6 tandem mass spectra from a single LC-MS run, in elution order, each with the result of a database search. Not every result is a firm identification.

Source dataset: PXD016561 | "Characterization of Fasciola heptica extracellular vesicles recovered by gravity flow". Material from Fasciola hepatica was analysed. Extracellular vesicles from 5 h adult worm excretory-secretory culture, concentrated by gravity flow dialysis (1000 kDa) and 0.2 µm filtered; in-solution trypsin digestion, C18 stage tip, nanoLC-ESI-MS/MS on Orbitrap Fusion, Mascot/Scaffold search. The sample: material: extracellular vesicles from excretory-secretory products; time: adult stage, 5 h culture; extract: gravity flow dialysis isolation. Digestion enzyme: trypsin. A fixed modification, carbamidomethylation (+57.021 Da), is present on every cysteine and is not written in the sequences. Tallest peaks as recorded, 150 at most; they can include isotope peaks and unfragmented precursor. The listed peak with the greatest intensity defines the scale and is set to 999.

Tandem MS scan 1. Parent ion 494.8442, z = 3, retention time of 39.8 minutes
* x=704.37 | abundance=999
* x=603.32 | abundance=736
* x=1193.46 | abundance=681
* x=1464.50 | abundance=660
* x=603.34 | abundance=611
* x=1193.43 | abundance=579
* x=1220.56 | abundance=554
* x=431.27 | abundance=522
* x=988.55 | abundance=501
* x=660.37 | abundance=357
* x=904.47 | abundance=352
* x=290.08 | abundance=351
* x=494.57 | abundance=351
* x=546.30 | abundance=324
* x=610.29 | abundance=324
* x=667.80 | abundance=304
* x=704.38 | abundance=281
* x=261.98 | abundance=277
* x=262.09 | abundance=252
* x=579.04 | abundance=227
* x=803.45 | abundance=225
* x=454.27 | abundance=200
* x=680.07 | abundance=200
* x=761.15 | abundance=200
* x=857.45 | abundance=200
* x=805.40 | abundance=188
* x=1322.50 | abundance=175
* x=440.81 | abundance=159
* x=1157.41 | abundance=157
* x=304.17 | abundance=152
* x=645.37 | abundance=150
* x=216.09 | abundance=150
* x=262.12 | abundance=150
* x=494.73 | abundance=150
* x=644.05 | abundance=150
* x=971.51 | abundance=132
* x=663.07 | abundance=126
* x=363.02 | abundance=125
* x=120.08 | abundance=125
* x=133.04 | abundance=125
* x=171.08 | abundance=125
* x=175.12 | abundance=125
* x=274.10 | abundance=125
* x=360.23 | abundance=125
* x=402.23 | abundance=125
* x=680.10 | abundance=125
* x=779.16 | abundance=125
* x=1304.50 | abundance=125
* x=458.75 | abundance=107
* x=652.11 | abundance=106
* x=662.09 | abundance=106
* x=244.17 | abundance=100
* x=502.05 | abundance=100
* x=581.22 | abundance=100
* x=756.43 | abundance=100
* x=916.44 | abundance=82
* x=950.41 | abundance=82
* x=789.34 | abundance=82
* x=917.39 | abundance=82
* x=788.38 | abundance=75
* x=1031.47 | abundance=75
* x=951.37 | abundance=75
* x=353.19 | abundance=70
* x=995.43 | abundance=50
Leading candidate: unknown

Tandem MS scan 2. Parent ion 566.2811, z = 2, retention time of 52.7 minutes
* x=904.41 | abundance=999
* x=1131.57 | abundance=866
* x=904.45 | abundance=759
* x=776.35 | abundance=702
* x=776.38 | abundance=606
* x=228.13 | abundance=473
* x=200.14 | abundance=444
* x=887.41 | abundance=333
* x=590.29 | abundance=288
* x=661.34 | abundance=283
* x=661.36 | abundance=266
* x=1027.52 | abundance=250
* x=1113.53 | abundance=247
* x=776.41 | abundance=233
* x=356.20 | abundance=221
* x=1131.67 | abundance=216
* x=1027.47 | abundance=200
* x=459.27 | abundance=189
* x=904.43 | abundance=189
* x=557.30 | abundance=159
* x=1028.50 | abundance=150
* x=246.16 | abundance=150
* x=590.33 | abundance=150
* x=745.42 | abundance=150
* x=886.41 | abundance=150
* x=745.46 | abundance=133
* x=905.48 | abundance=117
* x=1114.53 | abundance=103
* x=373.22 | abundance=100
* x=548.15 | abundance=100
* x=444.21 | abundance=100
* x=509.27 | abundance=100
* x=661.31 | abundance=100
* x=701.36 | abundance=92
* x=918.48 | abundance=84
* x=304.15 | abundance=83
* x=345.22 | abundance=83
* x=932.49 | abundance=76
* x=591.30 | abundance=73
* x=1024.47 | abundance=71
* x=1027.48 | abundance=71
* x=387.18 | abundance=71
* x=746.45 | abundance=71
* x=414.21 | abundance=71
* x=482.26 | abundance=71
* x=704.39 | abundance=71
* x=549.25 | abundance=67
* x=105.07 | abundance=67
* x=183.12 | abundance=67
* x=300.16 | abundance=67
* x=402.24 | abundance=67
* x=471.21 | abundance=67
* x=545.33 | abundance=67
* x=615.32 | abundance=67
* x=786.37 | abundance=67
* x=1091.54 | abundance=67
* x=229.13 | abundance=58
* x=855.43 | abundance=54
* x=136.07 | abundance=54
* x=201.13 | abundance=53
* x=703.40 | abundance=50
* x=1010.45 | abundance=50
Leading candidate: no reliable match

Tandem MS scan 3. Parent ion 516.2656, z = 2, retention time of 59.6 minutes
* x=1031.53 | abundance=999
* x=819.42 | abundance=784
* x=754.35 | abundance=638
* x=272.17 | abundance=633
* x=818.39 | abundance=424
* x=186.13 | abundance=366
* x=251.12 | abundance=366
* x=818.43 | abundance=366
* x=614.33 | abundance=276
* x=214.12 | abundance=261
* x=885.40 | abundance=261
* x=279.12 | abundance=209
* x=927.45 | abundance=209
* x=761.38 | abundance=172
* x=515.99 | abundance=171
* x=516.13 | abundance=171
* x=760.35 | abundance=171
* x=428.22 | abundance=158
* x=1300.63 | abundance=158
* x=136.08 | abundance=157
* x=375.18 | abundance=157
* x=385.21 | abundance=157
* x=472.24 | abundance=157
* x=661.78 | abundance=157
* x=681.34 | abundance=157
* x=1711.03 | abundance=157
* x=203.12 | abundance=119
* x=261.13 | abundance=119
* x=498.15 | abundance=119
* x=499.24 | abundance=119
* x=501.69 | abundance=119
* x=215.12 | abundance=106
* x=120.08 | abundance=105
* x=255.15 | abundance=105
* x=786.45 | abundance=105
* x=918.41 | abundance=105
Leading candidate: NVGFLNDPR - 45%; or anything else - 55%
Peaks accounted for: 120.08 immonium F | 186.13 a2 | 214.12 b2 | 255.15 y2-NH3 | 272.17 y2 | 614.33 y5 | 760.35 b7 | 818.43 y7 | 1031.53 p

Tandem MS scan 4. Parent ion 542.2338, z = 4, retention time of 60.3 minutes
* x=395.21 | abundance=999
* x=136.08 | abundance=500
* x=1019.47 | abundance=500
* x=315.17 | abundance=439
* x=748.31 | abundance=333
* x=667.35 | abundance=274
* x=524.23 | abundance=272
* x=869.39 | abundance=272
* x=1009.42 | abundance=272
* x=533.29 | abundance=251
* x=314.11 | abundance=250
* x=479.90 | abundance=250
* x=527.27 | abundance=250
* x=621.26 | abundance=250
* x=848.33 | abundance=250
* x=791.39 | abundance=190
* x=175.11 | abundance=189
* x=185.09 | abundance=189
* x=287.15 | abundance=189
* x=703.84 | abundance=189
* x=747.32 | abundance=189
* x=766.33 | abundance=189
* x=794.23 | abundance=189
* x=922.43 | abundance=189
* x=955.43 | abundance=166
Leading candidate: no peptide assigned

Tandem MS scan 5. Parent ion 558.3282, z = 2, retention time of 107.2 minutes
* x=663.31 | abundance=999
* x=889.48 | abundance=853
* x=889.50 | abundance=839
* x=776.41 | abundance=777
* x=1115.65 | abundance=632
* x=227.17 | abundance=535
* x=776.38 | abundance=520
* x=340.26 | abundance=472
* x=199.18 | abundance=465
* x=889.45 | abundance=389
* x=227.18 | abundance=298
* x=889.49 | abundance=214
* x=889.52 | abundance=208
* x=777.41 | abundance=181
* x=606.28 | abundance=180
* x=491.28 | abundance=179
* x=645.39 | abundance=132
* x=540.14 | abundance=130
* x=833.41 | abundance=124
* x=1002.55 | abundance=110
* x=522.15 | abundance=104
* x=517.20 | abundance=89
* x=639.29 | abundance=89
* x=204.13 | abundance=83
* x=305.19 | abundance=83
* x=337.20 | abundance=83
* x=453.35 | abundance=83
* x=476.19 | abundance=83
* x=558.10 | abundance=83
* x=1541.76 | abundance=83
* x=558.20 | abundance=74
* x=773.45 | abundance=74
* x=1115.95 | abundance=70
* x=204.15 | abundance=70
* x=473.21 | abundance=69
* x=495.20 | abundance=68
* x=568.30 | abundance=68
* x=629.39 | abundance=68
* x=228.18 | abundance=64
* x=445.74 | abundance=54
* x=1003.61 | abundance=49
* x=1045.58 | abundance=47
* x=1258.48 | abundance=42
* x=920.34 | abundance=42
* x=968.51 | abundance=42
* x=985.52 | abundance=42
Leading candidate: none found

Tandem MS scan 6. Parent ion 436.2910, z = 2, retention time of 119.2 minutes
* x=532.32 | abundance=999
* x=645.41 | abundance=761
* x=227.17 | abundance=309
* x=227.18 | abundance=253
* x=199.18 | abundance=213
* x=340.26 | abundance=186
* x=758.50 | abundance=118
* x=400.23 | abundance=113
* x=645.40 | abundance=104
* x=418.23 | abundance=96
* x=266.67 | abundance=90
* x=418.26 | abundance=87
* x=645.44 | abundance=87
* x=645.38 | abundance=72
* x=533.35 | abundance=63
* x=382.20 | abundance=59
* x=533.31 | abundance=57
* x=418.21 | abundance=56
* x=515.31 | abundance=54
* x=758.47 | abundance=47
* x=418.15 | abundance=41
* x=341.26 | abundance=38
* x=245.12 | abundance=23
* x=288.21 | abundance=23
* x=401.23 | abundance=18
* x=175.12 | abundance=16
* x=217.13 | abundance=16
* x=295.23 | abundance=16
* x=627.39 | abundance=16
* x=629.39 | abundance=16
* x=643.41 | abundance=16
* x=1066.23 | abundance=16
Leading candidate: LLLPFLR - 80%; or anything else - 20%
Peaks accounted for: 175.12 y1 | 199.18 a2 | 227.17 b2 | 266.67 y4 2+ | 288.21 y2 | 340.26 b3 | 341.26 b3 13C | 515.31 y4-NH3 | 532.32 y4 | 645.41 y5 | 758.50 y6